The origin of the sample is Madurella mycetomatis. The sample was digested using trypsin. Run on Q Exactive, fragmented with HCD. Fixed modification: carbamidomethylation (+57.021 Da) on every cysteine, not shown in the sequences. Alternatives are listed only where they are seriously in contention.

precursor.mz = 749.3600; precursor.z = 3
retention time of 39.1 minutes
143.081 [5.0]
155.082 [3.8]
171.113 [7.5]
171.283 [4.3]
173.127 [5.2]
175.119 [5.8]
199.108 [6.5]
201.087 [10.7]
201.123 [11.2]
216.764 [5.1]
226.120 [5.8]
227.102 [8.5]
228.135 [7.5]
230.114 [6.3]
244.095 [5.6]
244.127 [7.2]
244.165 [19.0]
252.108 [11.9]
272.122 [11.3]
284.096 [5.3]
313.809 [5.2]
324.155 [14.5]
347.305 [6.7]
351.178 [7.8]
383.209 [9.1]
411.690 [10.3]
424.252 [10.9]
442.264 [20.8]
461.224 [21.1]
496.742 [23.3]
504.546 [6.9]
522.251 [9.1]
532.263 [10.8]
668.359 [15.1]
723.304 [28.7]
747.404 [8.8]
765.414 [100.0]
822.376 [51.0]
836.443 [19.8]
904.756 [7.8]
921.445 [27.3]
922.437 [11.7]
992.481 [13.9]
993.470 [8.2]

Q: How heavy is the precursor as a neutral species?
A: The m/z less the proton mass (1.00728), all multiplied by 3, is 2245.058 Da.

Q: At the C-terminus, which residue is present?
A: Lysine, symbol K.

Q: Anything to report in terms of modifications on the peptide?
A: Yes, the peptide has oxidation on M13.

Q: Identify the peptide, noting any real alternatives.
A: NHVNEEVVAAEAM(ox)APPEPTPK - very high, 99%

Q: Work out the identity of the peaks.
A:
- 244.165: y2
- 442.264: y4
- 668.359: y6
- 765.414: y7
- 383.209: y7²⁺
- 836.443: y8
- 252.108: b2
- 351.178: b3
- 723.304: b6
- 822.376: b7
- 411.690: b7²⁺
- 921.445: b8
- 461.224: b8²⁺
- 992.481: b9
- 496.742: b9²⁺
- 532.263: b10²⁺
- 424.252: y4-H2O
- 747.404: y7-H2O
- 143.081: internal-AA
- 171.113: internal-VA
- 199.108: internal-PT
- 201.087: internal-AE
- 227.102: internal-PE
- 244.095: internal-NE
- 272.122: internal-AAE
- 324.155: internal-PPE
- 522.251: internal-PPEPT